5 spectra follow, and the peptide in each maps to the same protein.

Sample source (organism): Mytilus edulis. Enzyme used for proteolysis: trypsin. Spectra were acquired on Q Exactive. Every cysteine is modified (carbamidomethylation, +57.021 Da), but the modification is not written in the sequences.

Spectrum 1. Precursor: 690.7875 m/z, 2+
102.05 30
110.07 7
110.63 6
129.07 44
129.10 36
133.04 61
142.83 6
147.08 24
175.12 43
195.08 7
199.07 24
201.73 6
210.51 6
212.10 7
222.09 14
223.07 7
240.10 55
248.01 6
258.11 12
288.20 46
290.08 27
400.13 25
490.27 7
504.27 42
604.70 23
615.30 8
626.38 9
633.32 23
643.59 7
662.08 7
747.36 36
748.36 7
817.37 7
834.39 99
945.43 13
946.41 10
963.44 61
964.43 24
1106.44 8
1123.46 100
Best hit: EQCESNESELR [almost certain, 99%]
Explained peaks: 175.12 -> y1, 288.20 -> y2, 504.27 -> y4, 633.32 -> y5, 747.36 -> y6, 834.39 -> y7, 963.44 -> y8, 1123.46 -> y9, 258.11 -> b2, 615.30 -> y5-H2O, 817.37 -> y7-NH3, 945.43 -> y8-H2O, 946.41 -> y8-NH3, 1106.44 -> y9-NH3, 240.10 -> b2-H2O, 400.13 -> b3-H2O, 102.05 -> a1, 290.08 -> internal-CE, 133.04 -> imm(C(cam))

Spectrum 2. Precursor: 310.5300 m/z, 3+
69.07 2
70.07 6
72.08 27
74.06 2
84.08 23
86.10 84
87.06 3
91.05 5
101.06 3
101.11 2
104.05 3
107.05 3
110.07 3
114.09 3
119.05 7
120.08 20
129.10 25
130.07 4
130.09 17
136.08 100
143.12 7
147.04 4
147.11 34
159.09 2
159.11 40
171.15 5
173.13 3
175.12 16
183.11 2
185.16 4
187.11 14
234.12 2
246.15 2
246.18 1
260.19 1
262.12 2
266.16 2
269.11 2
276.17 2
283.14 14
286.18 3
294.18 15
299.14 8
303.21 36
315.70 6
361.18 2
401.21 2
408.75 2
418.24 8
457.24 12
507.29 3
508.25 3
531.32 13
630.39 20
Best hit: LSVVIDKR [almost certain, 99%]
Explained peaks: 175.12 -> y1, 303.21 -> y2, 418.24 -> y3, 531.32 -> y4, 266.16 -> y4++, 630.39 -> y5, 315.70 -> y5++, 408.75 -> y7++, 401.21 -> y3-NH3, 183.11 -> b2-H2O, 173.13 -> a2, 286.18 -> internal-SVV, 72.08 -> imm(V), 84.08 -> imm(K-NH3), 86.10 -> imm(L/I), 101.11 -> imm(K)

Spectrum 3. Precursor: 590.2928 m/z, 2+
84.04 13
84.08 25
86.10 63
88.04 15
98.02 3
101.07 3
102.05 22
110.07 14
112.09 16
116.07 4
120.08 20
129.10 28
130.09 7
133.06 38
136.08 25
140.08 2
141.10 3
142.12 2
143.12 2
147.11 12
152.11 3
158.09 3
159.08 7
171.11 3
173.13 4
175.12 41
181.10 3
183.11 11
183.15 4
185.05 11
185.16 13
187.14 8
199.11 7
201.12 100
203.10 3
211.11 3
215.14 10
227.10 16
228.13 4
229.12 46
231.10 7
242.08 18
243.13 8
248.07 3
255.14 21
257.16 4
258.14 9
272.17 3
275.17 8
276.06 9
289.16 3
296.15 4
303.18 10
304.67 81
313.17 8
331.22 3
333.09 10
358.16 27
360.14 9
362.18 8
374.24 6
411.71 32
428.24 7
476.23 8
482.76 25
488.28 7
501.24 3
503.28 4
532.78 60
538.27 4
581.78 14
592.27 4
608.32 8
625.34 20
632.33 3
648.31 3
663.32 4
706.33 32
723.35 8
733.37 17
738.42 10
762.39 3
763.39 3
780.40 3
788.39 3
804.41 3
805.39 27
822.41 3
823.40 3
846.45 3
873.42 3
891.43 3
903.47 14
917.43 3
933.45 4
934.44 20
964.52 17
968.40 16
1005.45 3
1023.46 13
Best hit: DLEVDYNRR [almost certain, 99%]
Explained peaks: 175.12 -> y1, 331.22 -> y2, 608.32 -> y4, 304.67 -> y4++, 723.35 -> y5, 362.18 -> y5++, 822.41 -> y6, 411.71 -> y6++, 476.23 -> y7++, 532.78 -> y8++, 229.12 -> b2, 358.16 -> b3, 158.09 -> y1-NH3, 428.24 -> y3-NH3, 296.15 -> y4-NH3++, 706.33 -> y5-NH3, 804.41 -> y6-H2O, 805.39 -> y6-NH3, 933.45 -> y7-H2O, 934.44 -> y7-NH3, 211.11 -> b2-H2O, 88.04 -> a1, 201.12 -> a2, 581.78 -> parent-NH3++, 215.14 -> internal-LE-CO, 243.13 -> internal-LE, 84.04 -> imm(E-H2O), 86.10 -> imm(L/I), 102.05 -> imm(E), 112.09 -> imm(R-NH3), 136.08 -> imm(Y)

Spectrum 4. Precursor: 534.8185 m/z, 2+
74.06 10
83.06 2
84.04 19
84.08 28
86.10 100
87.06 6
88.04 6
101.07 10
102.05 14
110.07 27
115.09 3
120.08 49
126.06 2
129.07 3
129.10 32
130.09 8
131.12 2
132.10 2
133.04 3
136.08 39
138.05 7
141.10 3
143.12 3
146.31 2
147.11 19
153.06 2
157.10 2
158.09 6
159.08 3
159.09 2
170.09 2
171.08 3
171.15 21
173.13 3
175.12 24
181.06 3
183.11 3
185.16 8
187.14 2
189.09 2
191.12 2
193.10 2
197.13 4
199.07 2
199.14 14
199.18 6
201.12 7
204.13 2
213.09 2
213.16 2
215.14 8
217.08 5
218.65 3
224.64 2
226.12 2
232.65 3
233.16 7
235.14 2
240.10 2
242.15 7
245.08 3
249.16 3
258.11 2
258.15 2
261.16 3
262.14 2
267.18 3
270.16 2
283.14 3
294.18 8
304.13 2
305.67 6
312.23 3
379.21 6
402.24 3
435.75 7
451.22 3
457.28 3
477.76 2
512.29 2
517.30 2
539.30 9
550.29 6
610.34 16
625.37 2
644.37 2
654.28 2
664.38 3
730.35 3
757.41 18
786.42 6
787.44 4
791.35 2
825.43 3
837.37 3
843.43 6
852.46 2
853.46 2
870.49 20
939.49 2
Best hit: VVLFAHNLR [almost certain, 99%]
Explained peaks: 175.12 -> y1, 402.24 -> y3, 539.30 -> y4, 270.16 -> y4++, 610.34 -> y5, 305.67 -> y5++, 757.41 -> y6, 379.21 -> y6++, 870.49 -> y7, 435.75 -> y7++, 199.14 -> b2, 312.23 -> b3, 158.09 -> y1-NH3, 853.46 -> y7-NH3, 171.15 -> a2, 185.16 -> internal-VL-CO, 213.16 -> internal-VL, 233.16 -> internal-LF-CO, 261.16 -> internal-LF, 86.10 -> imm(L/I), 87.06 -> imm(N), 110.07 -> imm(H), 120.08 -> imm(F)

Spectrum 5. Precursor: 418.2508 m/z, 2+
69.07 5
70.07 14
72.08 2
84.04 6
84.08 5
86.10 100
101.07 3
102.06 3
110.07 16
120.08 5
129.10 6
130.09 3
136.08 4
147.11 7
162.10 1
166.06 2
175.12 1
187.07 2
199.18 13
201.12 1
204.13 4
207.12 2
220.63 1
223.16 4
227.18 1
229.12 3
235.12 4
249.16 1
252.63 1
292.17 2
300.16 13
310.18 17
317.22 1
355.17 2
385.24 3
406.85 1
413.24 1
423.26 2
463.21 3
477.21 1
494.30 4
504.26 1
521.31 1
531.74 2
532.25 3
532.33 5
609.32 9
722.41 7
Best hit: ILDAIYK [almost certain, 99%]
Explained peaks: 147.11 -> y1, 310.18 -> y2, 423.26 -> y3, 494.30 -> y4, 609.32 -> y5, 722.41 -> y6, 227.18 -> b2, 413.24 -> b4, 129.10 -> y1-H2O, 130.09 -> y1-NH3, 292.17 -> y2-H2O, 199.18 -> a2, 385.24 -> a4, 187.07 -> internal-DA, 201.12 -> internal-LD-CO, 229.12 -> internal-LD, 300.16 -> internal-LDA, 84.08 -> imm(K-NH3), 86.10 -> imm(L/I), 136.08 -> imm(Y)

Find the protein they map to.
PLXNA (MEDL_1020, A0A8S3PQ76).